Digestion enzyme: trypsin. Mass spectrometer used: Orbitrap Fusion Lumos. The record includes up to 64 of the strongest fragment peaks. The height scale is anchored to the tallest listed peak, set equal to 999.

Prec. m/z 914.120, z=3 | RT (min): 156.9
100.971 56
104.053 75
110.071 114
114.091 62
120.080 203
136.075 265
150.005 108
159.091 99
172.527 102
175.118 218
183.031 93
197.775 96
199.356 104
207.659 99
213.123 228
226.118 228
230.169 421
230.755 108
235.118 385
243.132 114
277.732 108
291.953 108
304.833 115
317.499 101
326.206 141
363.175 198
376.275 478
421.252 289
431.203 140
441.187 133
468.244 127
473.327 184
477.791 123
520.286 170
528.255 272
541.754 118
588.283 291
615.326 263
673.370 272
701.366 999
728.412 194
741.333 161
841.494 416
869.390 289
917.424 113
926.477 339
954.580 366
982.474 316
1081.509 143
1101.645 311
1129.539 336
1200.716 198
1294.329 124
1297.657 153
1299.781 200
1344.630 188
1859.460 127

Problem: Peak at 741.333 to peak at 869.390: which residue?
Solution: The spacing comes out at 128.057. That corresponds to glutamine (Q), residue mass 128.059.

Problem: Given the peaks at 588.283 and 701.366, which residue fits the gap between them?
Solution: The gap equals 113.083 and corresponds to leucine or isoleucine (L/I), which has a residue mass of 113.084.

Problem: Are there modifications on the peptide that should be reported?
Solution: Yes, modified as follows: a TMT 6/10/11-plex tag on the N-terminus and carbamidomethylation on C17.

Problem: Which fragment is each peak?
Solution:
b4: 701.37
tag ion: 230.17
b6: 926.48
y9: 1129.54
y8: 982.47
b3: 588.28
y7: 869.39
a4: 673.37
y1: 175.12
imm(F): 120.08
y11: 1344.63
y6: 741.33
PQLE internal: 468.24

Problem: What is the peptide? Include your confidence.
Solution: (tmt)-EDNIPQLEEVSQFLQTC(cam)TGFR
Confidence: secure, 99%
Alternatives: nothing close